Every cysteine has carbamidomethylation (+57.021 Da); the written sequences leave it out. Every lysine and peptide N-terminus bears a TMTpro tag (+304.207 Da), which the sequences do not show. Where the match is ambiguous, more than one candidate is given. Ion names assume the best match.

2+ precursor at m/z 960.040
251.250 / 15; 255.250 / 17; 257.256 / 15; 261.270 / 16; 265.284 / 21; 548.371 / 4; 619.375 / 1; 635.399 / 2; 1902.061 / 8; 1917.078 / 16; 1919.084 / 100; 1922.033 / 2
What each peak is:
548.371  y2 +PK
635.399  y3 +S
619.375  b3 +TNV
1919.084  parent
Call: TNVNFQYISPK
Confidence: 90%
Not ruled out: none in contention
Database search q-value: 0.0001

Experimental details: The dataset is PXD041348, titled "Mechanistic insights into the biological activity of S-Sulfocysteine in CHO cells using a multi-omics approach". The sample material stems from Cricetulus griseus. Conditions of this sample: run type: fraction series; strain: CHO-K1 GS; material: cells; extract: tryptic peptides, high pH reversed-phase fraction; fraction: fraction 4. Digestion was done with trypsin. Run on timsTOF Pro.